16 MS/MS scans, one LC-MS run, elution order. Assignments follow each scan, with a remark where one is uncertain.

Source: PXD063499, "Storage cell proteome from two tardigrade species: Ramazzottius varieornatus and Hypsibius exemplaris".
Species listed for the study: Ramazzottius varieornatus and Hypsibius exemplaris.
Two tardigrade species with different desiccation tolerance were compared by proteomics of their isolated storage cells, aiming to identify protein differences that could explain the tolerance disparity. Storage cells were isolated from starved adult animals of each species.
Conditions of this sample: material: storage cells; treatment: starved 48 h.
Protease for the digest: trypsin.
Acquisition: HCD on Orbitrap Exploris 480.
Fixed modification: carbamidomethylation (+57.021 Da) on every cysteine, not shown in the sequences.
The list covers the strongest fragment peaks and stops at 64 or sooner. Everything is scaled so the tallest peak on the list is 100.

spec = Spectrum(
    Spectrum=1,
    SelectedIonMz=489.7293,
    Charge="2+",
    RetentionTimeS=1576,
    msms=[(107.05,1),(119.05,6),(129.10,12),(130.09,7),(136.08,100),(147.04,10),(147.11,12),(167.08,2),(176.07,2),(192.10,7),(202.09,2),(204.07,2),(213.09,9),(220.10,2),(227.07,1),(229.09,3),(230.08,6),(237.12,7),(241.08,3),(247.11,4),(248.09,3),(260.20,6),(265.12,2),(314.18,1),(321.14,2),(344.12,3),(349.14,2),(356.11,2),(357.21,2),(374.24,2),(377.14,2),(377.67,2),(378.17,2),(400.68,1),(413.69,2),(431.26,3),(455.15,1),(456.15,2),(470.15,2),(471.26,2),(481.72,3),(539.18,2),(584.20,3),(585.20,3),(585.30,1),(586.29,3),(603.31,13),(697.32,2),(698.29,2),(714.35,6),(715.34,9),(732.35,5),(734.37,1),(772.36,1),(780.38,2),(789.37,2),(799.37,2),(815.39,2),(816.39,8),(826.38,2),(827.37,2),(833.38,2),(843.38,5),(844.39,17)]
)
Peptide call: YT[Dehydrated]EDGGNLK, more likely than not; else YTE[Dehydrated]DGGNLK, less likely
The site of the modification is ambiguous.
Taxon: Ramazzottius varieornatus
Peak identities, assuming the first: y1-H2O at 129.10, y1-NH3 at 130.09, imm(Y) at 136.08, y1 at 147.11, int. T[Dehydrated]E at 213.09, int. GGN at 229.09, int. DGG at 230.08, b2 at 247.11, y2 at 260.20, int. DGGN at 344.12, y3-NH3 at 357.21, y3 at 374.24, y4 at 431.26, y5-NH3 at 471.26, y6-H2O at 585.30, y6 at 603.31, y7-H2O at 714.35, y7 at 732.35, y8 at 815.39

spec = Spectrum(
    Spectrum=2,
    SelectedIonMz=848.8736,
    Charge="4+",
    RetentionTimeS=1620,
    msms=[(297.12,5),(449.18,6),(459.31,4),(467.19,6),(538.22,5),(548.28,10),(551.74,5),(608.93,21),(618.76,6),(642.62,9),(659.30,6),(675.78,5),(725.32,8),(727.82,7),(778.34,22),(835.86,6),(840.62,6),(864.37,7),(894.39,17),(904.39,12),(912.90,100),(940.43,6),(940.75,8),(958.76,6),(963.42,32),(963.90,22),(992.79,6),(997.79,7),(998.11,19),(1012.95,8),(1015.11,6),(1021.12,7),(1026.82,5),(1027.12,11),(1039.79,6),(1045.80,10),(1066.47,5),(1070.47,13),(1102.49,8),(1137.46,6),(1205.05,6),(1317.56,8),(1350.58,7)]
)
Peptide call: EGAGSTAGTDHGNVNVTPGDTHSQHASSGN[Deamidated]GSSAAR, highly likely
PTMs: deamidation on N30 | Formula: C132H206N48O58 | Bond coverage: 15 of 35 | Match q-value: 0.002 | Taxon: Ramazzottius varieornatus
Peak identities: b4-H2O at 297.12, y6 at 548.28, y12^2 at 551.74, y19^3 at 608.93, b14-H2O^2 at 618.76, y20^3 at 642.62, y14^2 at 659.30, b15-H2O^2 at 675.78, b16-H2O^2 at 725.32, y15^2 at 727.82, y16^2 at 778.34, y17^2 at 835.86, y18^2 at 864.37, y10 at 894.39, y19-NH3^2 at 904.39, y19^2 at 912.90, y29^3 at 940.43, y20^2 at 963.42, y31^3 at 997.79, y21^2 at 1012.95, y33^3 at 1045.80, y12 at 1102.49, b13-H2O at 1137.46, y25^2 at 1205.05, y14 at 1317.56, b15-H2O at 1350.58

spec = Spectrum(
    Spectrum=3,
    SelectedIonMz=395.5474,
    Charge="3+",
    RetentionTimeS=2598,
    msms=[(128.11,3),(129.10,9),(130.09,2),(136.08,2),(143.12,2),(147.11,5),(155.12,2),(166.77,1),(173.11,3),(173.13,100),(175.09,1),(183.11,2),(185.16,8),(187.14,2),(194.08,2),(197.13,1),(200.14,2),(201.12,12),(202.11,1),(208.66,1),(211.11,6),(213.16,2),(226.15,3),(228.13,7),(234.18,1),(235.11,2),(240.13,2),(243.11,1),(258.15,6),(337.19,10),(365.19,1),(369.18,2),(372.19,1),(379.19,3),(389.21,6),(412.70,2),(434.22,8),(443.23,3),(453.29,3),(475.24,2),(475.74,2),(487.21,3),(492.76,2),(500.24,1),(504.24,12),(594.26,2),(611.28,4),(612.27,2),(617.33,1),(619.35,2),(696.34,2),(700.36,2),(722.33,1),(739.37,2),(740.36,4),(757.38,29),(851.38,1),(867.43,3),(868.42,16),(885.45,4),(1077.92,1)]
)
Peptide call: SLVQGT[Dehydrated]IDNQK, highly likely
PTMs: dehydration on T6 | Formula: C50H85N15O18 | Bond coverage: 8 of 10 | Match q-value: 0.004 | Taxon: Ramazzottius varieornatus
Peak identities: y1-H2O at 129.10, y1-NH3 at 130.09, y1 at 147.11, a2 at 173.13, b2-H2O at 183.11, int. LV-CO at 185.16, int. T[Dehydrated]I at 197.13, int. VQ-CO at 200.14, b2 at 201.12, int. LV at 213.16, int. VQ at 228.13, int. NQ at 243.11, y2-NH3 at 258.15, int. GT[Dehydrated]ID at 369.18, y3-NH3 at 372.19, y7^2 at 379.19, y3 at 389.21, y8-H2O^2 at 434.22, y8^2 at 443.23, y4-NH3 at 487.21, y9^2 at 492.76, y4 at 504.24, y5 at 617.33, y6 at 700.36, y7-H2O at 739.37, y7-NH3 at 740.36, y7 at 757.38, y8-H2O at 867.43, y8-NH3 at 868.42, y8 at 885.45

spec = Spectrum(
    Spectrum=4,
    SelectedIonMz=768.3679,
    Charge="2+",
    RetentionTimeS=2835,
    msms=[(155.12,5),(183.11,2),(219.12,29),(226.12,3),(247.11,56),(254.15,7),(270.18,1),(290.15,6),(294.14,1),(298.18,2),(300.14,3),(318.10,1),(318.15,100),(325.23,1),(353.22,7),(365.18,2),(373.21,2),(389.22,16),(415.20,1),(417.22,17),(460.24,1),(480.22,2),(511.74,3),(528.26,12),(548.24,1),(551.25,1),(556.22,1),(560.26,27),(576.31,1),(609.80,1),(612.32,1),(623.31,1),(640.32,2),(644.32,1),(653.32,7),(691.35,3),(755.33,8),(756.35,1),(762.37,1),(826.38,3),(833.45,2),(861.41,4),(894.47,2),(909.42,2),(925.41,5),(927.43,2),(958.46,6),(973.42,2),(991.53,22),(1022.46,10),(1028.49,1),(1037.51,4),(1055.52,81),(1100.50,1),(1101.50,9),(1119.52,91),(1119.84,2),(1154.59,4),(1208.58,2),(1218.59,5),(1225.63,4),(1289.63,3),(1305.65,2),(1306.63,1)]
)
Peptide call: M[Oxidation]VAVPPGMQIDAM[Dioxidation]K, less likely; else M[Oxidation]VAVPPGM[Dioxidation]QIDAMK, less likely
The site of the modification is ambiguous.
Peak identities, assuming the first: b2-CH4SO at 183.11, a2 at 219.12, b2 at 247.11, b3-CH4SO at 254.15, int. VAV at 270.18, a3 at 290.15, b3-H2O at 300.14, b3 at 318.15, b4-CH4SO at 353.22, a4 at 389.22, b4 at 417.22, y9^2 at 511.74, y10-H2O^2 at 551.25, y10^2 at 560.26, y11^2 at 609.80, y8 at 925.41, y9 at 1022.46, y10-H2O at 1101.50, y10 at 1119.52, b12-H2O at 1208.58, y11 at 1218.59, y12 at 1289.63

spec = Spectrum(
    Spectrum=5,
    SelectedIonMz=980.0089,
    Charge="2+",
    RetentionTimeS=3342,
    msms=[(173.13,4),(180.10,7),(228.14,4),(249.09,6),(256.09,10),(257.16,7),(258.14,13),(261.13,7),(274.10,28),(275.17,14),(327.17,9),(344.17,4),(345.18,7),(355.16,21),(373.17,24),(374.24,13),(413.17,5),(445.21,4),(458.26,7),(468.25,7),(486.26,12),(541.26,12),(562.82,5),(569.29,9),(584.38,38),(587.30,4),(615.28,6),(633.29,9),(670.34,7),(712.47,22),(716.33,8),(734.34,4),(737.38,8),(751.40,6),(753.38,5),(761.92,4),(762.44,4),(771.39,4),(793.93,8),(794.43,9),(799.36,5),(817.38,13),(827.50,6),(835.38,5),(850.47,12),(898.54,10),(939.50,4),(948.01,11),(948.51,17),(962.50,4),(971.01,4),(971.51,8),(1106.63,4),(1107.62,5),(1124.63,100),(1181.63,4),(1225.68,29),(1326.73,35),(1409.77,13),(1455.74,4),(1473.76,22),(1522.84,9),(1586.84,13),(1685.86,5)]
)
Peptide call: GDTVLM[Oxidation]TTPEADKPIVQK, almost certain
PTMs: oxidation on M6 | Formula: C84H143N21O30S | Bond coverage: 12 of 17 | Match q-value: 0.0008 | Taxon: Ramazzottius varieornatus
Peak identities: int. VQ at 228.14, int. M[Oxidation]T at 249.09, b3-H2O at 256.09, y2-H2O at 257.16, y2-NH3 at 258.14, int. LM[Oxidation] at 261.13, b3 at 274.10, y2 at 275.17, a4 at 345.18, b4-H2O at 355.16, b4 at 373.17, y3 at 374.24, int. PEAD at 413.17, a5 at 458.26, b5-H2O at 468.25, b5 at 486.26, int. PEADK at 541.26, y10^2 at 562.82, b6-CH4SO at 569.29, y5 at 584.38, b6-H2O at 615.28, b6 at 633.29, b7-CH4SO at 670.34, y6 at 712.47, b7-H2O at 716.33, b7 at 734.34, y13^2 at 737.38, y14-CH4SO^2 at 761.92, b8-CH4SO at 771.39, y14^2 at 793.93, y14^2 iso1 at 794.43, b8-H2O at 817.38, y7 at 827.50, b8 at 835.38, y8 at 898.54, p-CH4SO^2 at 948.01, p-CH4SO^2 iso1 at 948.51, p-H2O^2 at 971.01, p-H2O^2 iso1 at 971.51, y10-H2O at 1106.63, y10 at 1124.63, y11 at 1225.68, y12 at 1326.73, y13-CH4SO at 1409.77, y13-H2O at 1455.74, y13 at 1473.76, y14-CH4SO at 1522.84, y14 at 1586.84

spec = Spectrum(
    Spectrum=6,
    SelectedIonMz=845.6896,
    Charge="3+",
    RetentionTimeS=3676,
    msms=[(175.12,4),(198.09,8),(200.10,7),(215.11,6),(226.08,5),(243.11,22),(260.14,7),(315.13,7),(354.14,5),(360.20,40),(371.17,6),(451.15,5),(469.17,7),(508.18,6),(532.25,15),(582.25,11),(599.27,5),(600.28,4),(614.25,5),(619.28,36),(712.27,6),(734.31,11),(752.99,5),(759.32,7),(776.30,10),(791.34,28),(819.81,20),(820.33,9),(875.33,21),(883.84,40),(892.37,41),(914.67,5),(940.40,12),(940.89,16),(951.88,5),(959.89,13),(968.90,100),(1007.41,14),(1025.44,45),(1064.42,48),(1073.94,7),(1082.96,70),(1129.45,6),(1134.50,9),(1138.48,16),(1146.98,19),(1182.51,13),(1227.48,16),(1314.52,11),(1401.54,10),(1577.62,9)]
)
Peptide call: unidentified

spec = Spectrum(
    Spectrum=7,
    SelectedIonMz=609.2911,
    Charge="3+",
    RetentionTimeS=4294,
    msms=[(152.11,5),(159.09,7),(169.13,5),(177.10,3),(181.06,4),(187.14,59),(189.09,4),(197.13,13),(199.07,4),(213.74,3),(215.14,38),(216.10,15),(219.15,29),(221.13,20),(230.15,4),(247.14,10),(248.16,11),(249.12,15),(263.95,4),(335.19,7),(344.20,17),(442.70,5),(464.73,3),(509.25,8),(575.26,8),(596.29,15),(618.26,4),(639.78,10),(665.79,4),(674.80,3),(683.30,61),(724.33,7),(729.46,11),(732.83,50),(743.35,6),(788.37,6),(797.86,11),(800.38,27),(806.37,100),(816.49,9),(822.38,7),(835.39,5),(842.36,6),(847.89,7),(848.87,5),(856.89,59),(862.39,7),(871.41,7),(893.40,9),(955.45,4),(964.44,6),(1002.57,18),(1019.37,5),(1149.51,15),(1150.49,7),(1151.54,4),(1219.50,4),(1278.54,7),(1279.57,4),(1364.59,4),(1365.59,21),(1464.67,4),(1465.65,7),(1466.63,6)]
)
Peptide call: not identified

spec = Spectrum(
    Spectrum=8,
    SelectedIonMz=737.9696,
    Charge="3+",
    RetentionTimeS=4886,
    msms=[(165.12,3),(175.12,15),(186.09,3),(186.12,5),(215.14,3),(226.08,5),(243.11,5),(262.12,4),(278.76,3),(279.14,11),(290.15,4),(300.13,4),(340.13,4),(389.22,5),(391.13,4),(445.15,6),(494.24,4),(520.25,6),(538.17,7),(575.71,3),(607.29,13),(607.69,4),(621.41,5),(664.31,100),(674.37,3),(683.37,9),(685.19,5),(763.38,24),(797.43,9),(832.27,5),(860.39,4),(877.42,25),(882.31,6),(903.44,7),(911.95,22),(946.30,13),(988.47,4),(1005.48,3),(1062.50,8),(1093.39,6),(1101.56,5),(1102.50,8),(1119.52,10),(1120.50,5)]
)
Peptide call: M[Dioxidation]ENMM[Oxidation]FGGFGGQNVGSMVDR, about even; else MENM[Dioxidation]M[Oxidation]FGGFGGQNVGSMVDR, less likely
The site of the modification is ambiguous.
Taxon: Ramazzottius varieornatus
Peak identities, assuming the first: y1 at 175.12, int. QN at 243.11, y2 at 290.15, int. GQN at 300.13, y3 at 389.22, y9-H2O^2 at 494.24, y4 at 520.25, b4 at 538.17, y5 at 607.29, y6 at 664.31, b5 at 685.19, y7 at 763.38, b6 at 832.27, y8-NH3 at 860.39, y8 at 877.42, b8-CH4SO at 882.31, b8 at 946.30, y9-NH3 at 988.47, y9 at 1005.48, y10 at 1062.50, b9 at 1093.39, y11-NH3 at 1102.50, y11 at 1119.52

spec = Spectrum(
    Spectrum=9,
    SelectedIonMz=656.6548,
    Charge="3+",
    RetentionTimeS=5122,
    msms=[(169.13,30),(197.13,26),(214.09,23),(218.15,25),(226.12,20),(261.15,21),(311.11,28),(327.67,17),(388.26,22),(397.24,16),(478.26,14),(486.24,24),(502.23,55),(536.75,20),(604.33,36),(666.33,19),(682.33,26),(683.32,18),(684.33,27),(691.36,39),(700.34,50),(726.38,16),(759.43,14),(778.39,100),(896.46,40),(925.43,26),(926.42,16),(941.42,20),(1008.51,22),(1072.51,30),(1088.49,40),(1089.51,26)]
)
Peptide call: M[Dioxidation]PQLPTPVFM[Oxidation]SSSEGLAK, about even
Peak identities: int. PV-CO at 169.13, int. PV at 197.13, y2 at 218.15, int. PQ at 226.12, b4 at 502.23, y10^2 at 536.75, y6 at 604.33, b6-H2O at 682.33, y7 at 691.36, b6 at 700.34, y8 at 778.39, b8 at 896.46, y9 at 925.43, y10 at 1072.51

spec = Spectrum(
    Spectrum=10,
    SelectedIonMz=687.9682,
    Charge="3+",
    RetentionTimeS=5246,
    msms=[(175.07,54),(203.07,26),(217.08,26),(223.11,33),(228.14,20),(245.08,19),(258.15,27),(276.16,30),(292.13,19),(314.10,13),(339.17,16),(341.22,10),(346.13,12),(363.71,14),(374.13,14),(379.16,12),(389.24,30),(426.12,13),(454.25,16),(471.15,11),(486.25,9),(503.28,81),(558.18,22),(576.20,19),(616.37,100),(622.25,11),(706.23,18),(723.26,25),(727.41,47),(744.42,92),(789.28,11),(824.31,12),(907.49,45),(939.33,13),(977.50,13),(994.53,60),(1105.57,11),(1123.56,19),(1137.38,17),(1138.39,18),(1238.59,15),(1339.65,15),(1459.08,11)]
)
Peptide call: DSN[Deamidated]GNSFTDESYQINIEK, about even; else DSNGN[Deamidated]SFTDESYQINIEK, about even
The site of the modification is ambiguous.
Taxon: Ramazzottius varieornatus
Peak identities, assuming the first: a2 at 175.07, b2 at 203.07, int. TD at 217.08, int. IN at 228.14, int. DE at 245.08, y2-H2O at 258.15, y2 at 276.16, int. YQ at 292.13, int. TDE at 346.13, y6-H2O^2 at 363.71, int. SN[Deamidated]GN at 374.13, y3 at 389.24, y7^2 at 454.25, b5-H2O at 471.15, y4-NH3 at 486.25, y4 at 503.28, b6-H2O at 558.18, b6 at 576.20, y5 at 616.37, b7-NH3 at 706.23, b7 at 723.26, y6-NH3 at 727.41, y6 at 744.42, b8 at 824.31, y7 at 907.49, b9 at 939.33, y8-NH3 at 977.50, y8 at 994.53, y9-H2O at 1105.57, y9 at 1123.56, b11-H2O at 1137.38, b11-NH3 at 1138.39, y10 at 1238.59, y11 at 1339.65

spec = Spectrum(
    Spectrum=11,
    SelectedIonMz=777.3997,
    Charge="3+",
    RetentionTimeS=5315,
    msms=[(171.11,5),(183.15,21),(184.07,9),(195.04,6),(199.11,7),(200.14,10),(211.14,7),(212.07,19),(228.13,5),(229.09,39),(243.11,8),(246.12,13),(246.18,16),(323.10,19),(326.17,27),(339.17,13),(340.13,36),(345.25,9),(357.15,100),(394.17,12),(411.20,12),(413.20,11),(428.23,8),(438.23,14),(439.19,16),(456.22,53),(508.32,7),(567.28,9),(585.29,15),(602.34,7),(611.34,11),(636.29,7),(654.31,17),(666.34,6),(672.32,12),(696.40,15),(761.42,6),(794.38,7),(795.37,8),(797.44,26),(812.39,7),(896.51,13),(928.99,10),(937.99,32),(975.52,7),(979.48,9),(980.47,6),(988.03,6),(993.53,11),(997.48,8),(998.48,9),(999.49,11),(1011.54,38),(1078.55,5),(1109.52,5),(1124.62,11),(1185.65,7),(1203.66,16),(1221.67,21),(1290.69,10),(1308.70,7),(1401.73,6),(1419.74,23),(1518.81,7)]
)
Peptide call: NNQVPTGTVE[Dehydrated]SPIDVTSTYVVK, about even; else NNQVPTGTVES[Dehydrated]PIDVTSTYVVK, less likely
The site of the modification is ambiguous.
Taxon: Ramazzottius varieornatus
Peak identities, assuming the first: int. PT-CO at 171.11, int. PI-CO at 183.15, int. PT at 199.11, int. QV-CO at 200.14, int. PI at 211.14, b2-NH3 at 212.07, int. QV at 228.13, b2 at 229.09, int. NQ at 243.11, y2 at 246.18, int. PID at 326.17, b3-NH3 at 340.13, y3 at 345.25, b3 at 357.15, int. SPID at 413.20, a4 at 428.23, b4-NH3 at 439.19, b4 at 456.22, y4 at 508.32, int. PTGTVE[Dehydrated] at 567.28, y11-H2O^2 at 602.34, y11^2 at 611.34, y6 at 696.40, b8-H2O at 794.38, b8-NH3 at 795.37, y7 at 797.44, b8 at 812.39, y8 at 896.51, y18-H2O^2 at 928.99, y18^2 at 937.99, y9-H2O at 993.53, y9 at 1011.54, b11 at 1109.52, y10 at 1124.62, y11-H2O at 1203.66, y11 at 1221.67, y12-H2O at 1290.69, y12 at 1308.70, y13-H2O at 1401.73, y13 at 1419.74, y14 at 1518.81

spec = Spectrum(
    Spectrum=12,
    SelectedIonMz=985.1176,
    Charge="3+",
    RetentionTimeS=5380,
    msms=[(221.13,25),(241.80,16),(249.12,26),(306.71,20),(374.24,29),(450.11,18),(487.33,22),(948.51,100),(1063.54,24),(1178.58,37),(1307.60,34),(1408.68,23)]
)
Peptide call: FTYENGKVDNFETTEDDPSW[Trp->Kynurenin]SINIK, less likely
Peak identities: a2 at 221.13, b2 at 249.12, y3 at 374.24, y4 at 487.33, y8 at 948.51, y9 at 1063.54, y10 at 1178.58, y11 at 1307.60, y12 at 1408.68

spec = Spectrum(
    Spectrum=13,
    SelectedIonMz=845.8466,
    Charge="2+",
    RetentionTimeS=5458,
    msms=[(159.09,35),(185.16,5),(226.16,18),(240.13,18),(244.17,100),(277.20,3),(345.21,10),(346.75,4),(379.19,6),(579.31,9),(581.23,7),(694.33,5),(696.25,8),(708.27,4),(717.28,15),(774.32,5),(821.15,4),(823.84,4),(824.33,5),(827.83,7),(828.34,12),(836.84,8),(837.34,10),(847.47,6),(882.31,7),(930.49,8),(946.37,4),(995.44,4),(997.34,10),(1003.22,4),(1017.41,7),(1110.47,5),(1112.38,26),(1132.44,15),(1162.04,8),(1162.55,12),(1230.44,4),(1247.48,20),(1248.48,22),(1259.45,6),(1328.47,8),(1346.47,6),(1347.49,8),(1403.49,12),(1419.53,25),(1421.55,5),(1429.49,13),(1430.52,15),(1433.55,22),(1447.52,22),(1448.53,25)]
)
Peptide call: GSIWDDADDDFSTPK plus a sodium ion in place of a proton (+21.982 Da), site not determined, highly likely
Taxon: Ramazzottius varieornatus
Peak identities: imm(W) at 159.09, y2-H2O at 226.16, b3-H2O at 240.13, y2 at 244.17, y3 at 345.21, y5 at 579.31, b5 at 581.23, y6 at 694.33, b6 at 696.25, y12-H2O^2 at 708.27, y12^2 at 717.28, p-H2O^2 at 836.84, p-NH3^2 at 837.34, b8 at 882.31, y9 at 995.44, b9 at 997.34, y10 at 1110.47, b10 at 1112.38, y11-NH3 at 1230.44, y11 at 1247.48, y11 iso1 at 1248.48, b11 at 1259.45, b12-H2O at 1328.47, b12 at 1346.47, a13 at 1419.53, b13-H2O at 1429.49, y12 at 1433.55, b13 at 1447.52, b13 iso1 at 1448.53

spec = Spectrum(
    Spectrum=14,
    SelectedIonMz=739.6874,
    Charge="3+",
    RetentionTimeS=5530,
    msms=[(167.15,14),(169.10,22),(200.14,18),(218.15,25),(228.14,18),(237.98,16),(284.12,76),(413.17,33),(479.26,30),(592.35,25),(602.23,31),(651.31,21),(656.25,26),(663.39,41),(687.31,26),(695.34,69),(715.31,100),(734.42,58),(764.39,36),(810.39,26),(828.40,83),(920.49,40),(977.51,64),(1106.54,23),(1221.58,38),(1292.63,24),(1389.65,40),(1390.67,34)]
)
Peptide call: M[Oxidation]GPN[Deamidated]GQILPADEGGEAALNFAK, highly likely; else M[Oxidation]GPNGQ[Deamidated]ILPADEGGEAALNFAK, less likely
The site of the modification is ambiguous.
PTMs: oxidation on M1 and deamidation on N4 | Formula: C95H149N25O34S | Bond coverage: 13 of 21 | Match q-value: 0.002 | Taxon: Ramazzottius varieornatus
Peak identities, assuming the first: int. PA at 169.10, y2-H2O at 200.14, y2 at 218.15, int. LN at 228.14, int. PAD at 284.12, int. PADE at 413.17, y4 at 479.26, y5 at 592.35, b6 at 602.23, b7-CH4SO at 651.31, y6 at 663.39, y14^2 at 695.34, b7 at 715.31, y7 at 734.42, b8-CH4SO at 764.39, b8-H2O at 810.39, b8 at 828.40, y9 at 920.49, y10 at 977.51, y11 at 1106.54, y12 at 1221.58, y13 at 1292.63, y14 at 1389.65

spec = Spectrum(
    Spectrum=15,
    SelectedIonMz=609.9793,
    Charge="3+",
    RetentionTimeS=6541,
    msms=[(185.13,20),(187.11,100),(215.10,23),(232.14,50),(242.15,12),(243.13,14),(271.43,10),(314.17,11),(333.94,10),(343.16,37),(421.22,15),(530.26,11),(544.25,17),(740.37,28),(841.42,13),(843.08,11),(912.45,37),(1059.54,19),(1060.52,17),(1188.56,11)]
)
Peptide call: DVQLALEFATPVNT[Dehydrated]DGR, about even; else DVQLALEFATPVNTD[Dehydrated]GR, less likely
The site of the modification is ambiguous.
Taxon: Ramazzottius varieornatus
Peak identities, assuming the first: int. LA at 185.13, a2 at 187.11, b2 at 215.10, y2 at 232.14, int. QL at 242.15, int. LE at 243.13, int. ALE at 314.17, b3 at 343.16, y8^2 at 421.22, y10^2 at 530.26, y5 at 544.25, y7 at 740.37, y8 at 841.42, y9 at 912.45, y10 at 1059.54, y11 at 1188.56

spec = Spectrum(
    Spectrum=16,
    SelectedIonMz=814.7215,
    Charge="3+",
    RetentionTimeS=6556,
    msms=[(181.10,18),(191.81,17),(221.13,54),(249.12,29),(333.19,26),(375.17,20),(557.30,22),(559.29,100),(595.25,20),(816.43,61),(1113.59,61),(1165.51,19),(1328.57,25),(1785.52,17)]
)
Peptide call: TFEGPMAGPYNYPTVGSIPEWK via the M+1 peak, highly likely
PTMs: none | Formula: C114H161N25O33S | Bond coverage: 6 of 21 | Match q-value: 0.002 | Taxon: Ramazzottius varieornatus
Peak identities: a2 at 221.13, b2 at 249.12, y2 at 333.19, int. PYN at 375.17, y10^2 at 557.30, y4 at 559.29, y7 at 816.43, y10 at 1113.59, b11 at 1165.51, b12 at 1328.57